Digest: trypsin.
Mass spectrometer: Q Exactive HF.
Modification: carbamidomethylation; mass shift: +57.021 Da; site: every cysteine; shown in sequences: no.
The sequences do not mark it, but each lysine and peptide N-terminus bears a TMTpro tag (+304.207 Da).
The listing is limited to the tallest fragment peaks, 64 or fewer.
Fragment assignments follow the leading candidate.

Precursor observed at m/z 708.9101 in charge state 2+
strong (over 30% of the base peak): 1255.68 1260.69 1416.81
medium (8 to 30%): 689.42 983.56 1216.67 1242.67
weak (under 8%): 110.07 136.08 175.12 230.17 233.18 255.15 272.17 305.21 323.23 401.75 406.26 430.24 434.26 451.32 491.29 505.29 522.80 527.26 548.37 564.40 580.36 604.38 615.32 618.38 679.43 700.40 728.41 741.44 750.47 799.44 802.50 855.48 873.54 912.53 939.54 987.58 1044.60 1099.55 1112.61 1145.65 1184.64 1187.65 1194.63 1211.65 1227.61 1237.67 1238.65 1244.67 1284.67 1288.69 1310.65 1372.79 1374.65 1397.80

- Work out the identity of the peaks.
  y1 175.12, y2-17 255.15, y2 272.17, intact tag 305.21, a1 406.26, y4 430.24, b1 434.26, b2 505.29, y5-17 527.26, y6 615.32, b3 618.38, b4 689.42, p-17^2+ 700.40, y7 728.41, y8 799.44, b5 802.50, b6 873.54, y9 912.53, y10 983.56, b7 987.58, b8 1044.60, b9 1145.65, p 1416.81

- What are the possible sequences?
  EALALANGTPR, 99%

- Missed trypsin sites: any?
  It has none.

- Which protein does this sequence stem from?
  Aldehyde dehydrogenase family 16 member A1 (Aldh16a1, Q3T1L0), residues 414 to 424.

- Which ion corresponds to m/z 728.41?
  The peak at m/z 728.41 is the ion y7, which here means the last 7 residues (LANGTPR), charge 1+.